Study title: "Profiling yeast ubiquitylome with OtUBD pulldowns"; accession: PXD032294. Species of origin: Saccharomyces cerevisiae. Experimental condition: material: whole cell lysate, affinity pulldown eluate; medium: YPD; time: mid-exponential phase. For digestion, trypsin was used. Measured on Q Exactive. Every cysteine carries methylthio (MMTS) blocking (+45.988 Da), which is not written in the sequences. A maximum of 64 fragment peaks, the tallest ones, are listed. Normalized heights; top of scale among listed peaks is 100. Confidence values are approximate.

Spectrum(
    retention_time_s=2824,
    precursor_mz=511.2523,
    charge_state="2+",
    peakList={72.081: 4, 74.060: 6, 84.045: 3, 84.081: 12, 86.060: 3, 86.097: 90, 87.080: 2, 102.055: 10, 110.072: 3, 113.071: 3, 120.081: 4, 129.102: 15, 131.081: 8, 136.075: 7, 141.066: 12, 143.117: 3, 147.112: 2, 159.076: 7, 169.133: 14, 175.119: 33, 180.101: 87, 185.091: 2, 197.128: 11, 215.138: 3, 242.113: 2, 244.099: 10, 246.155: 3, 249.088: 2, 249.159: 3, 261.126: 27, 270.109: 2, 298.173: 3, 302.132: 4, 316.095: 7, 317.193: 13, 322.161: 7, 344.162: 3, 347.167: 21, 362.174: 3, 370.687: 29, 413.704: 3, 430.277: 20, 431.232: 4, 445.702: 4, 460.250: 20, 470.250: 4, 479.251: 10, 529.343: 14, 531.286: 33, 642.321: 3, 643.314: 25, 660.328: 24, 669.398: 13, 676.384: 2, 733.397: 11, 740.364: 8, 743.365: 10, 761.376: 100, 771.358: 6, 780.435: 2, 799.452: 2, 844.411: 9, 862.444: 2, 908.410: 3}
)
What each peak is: 175.12 (y1) | 347.17 (y3) | 460.25 (y4) | 531.29 (y5) | 660.33 (y6) | 761.38 (y7) | 908.41 (y8) | 261.13 (b2) | 362.17 (b3) | 642.32 (y6-H2O) | 743.37 (y7-H2O) | 844.41 (y8-CH4SO) | 445.70 (y8-H2O^2) | 197.13 (b2-CH4SO) | 298.17 (b3-CH4SO) | 344.16 (b3-H2O) | 479.25 (prec-CH4SO^2) | 249.09 (M(+15.99)T internal) | 302.13 (TEA internal) | 74.06 (imm. T) | 84.05 (imm. E-H2O) | 86.10 (imm. L/I) | 102.06 (imm. E)
Putative peptide: LM(+15.99)TEAIGDR - 99%
Elemental formula: C41H72N12O16S
Calculated monoisotopic mass: 1020.4910 Da
Precursor mass error: -0.9 ppm
Cleavages seen: 7 of 8
Observed mass: 1020.490 Da